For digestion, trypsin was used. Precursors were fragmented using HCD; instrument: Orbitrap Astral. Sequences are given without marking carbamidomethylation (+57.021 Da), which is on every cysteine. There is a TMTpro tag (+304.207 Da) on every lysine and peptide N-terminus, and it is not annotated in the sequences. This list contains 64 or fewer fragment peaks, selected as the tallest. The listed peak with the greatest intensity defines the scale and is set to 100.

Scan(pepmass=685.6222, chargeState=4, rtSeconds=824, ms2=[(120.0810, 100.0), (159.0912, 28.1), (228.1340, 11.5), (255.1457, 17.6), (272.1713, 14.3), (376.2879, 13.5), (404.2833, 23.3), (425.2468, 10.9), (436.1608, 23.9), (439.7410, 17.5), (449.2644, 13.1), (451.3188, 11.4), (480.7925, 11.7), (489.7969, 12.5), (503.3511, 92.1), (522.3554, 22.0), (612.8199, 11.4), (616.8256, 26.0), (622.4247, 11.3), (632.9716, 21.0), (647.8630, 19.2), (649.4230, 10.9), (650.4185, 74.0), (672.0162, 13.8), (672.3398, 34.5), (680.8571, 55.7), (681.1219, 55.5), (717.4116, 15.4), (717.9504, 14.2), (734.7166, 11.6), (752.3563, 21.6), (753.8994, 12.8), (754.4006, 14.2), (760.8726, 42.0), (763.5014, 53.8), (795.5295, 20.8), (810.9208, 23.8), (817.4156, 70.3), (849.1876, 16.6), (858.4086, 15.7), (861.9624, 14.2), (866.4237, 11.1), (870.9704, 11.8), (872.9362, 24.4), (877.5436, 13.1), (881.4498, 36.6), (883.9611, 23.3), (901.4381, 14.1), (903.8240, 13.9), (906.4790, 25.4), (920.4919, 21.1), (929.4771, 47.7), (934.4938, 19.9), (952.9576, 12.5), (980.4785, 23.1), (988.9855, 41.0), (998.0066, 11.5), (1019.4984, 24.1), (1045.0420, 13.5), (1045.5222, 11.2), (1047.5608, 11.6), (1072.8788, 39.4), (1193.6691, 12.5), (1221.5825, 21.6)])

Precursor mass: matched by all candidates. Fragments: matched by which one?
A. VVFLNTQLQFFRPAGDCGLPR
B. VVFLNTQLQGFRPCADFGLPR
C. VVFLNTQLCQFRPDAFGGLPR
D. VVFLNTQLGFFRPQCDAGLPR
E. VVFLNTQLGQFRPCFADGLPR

C, VVFLNTQLCQFRPDAFGGLPR. Tally of matched b and y ions: 11 for A, 11 for B, 16 for C, 11 for D and 11 for E.

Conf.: secure, 99%
Fragment assignments: y2 (272.1713), y7 (717.4116), y9 (929.4771), y11^2 (616.8256), y12^2 (680.8571), y13^2 (760.8726), y14^2 (817.4156), y15^2 (881.4498), y17^2 (988.9855), y18^2 (1045.5222), b1 (404.2833), b2 (503.3511), b3 (650.4185), b4 (763.5014), b5 (877.5436), b15^2 (1047.5608), y2-17 (255.1457), y4-17 (425.2468), y12-17^2 (672.3398), y13-17^2 (752.3563), y15-17^2 (872.9362), y17-17^2 (980.4785), a1 (376.2879), a3 (622.4247), parent-18^4 (681.1219), internal-LN (228.1340), internal-CQF (436.1608), immonium F (120.0810)